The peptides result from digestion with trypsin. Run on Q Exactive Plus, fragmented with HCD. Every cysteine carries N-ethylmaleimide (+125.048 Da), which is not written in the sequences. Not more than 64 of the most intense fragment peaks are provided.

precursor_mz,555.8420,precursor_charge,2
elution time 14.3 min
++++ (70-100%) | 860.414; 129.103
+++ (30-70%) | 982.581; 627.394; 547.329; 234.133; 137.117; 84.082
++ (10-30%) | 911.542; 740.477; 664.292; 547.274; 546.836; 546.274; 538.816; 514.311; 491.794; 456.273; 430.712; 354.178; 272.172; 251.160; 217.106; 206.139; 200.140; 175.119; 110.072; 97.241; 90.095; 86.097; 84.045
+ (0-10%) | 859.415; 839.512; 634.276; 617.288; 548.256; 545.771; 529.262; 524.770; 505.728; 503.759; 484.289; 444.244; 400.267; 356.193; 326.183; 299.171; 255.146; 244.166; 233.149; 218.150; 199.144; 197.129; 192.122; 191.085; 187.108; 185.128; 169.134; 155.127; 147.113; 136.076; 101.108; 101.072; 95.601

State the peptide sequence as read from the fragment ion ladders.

The precursor is at m/z 555.8420, its charge is 2+, and its neutral mass is 1109.669 Da.

Reading from the C-terminal end, the y series starts at water plus a proton (19.018):
y1 175.119: +156.101 = R
y2 272.172: +97.053 = P
y3 400.267: +128.095 = K
y4 514.311: +114.044 = N
y5 627.394: +113.083 = L/I
y6 740.477: +113.083 = L/I
y8 911.542: +171.065 = a gap that could be G + N
y9 982.581: +71.039 = A
Between the last y ion and the whole peptide (MH+): 128.10 = K

In the b series, reading runs from the N-terminus and begins at a proton (1.007):
b2 200.140: +199.133 = a gap that could be A + K
b? 484.289: +284.149 = a gap that could be Q + R
b? 839.512: +355.223 = a gap, left open
Step from the final b ion to the whole peptide (MH+ - H2O): 253.15 = a gap that could be P + R

Putting the steps together: KA[171.065]LLNKPR. This is not a full sequence. L stands for leucine or isoleucine, which have the same mass.

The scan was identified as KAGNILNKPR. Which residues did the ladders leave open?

GN weighs 171.064, for the gap of 171.065.
Calculated mass 1109.667 Da; observed 1109.669 Da.

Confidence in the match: 99%
Annotation: y1 175.119, y2 272.172, y3 400.267, y4 514.311, y5 627.394, y6 740.477, y8 911.542, y8²⁺ 456.273, y9 982.581, y9²⁺ 491.794, b2 200.140, b5 484.289, b8 839.512, y2-NH3 255.146, b4-NH3 354.178, b5-NH3²⁺ 234.133, a1 101.108, parent-H2O²⁺ 546.836, parent-NH3²⁺ 547.329, int(AGNI) 356.193, K-NH3 immonium 84.082, L/I immonium 86.097